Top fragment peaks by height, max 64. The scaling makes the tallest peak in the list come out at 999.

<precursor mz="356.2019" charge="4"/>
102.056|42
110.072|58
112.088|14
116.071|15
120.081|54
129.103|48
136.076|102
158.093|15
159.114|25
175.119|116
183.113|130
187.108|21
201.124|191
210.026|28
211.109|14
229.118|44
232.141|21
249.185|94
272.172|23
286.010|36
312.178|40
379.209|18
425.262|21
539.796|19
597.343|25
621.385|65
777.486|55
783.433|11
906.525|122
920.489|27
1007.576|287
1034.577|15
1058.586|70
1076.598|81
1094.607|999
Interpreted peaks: 175.119 [y1 +R] | 312.178 [y2 +H] | 425.262 [y3 +I] | 621.385 [y5 +PV] | 777.486 [y6 +R] | 906.525 [y7 +E] | 1007.576 [y8 +T] | 1094.607 [y9 +S] | 597.343 [y10²⁺ +V] | 229.118 [b2 +VE] | 158.093 [y1-NH3] | 1076.598 [y9-H2O] | 211.109 [b2-H2O] | 201.124 [a2] | 159.114 [internal VS-CO] | 187.108 [internal VS] | 102.056 [Imm-E] | 110.072 [Imm-H] | 112.088 [Imm-R-NH3]
Suggested sequence: VEVSTERPVIHR (almost certain, 99%)
PTMs: none; Elemental formula: C61H104N20O19; Calculated monoisotopic mass: 1420.7787 Da; Mass error: -0.1 ppm; Cleavages seen: 9 of 11; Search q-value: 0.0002; Measured neutral mass: 1420.778 Da; Order not shown by the fragments: V1-E2, P8-V9

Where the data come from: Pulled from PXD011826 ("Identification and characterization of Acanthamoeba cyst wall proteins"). The sample derives from Acanthamoeba castellanii str. Neff. Experimental condition: strain: Neff; material: purified mature cyst walls. Proteins were cut into peptides with trypsin.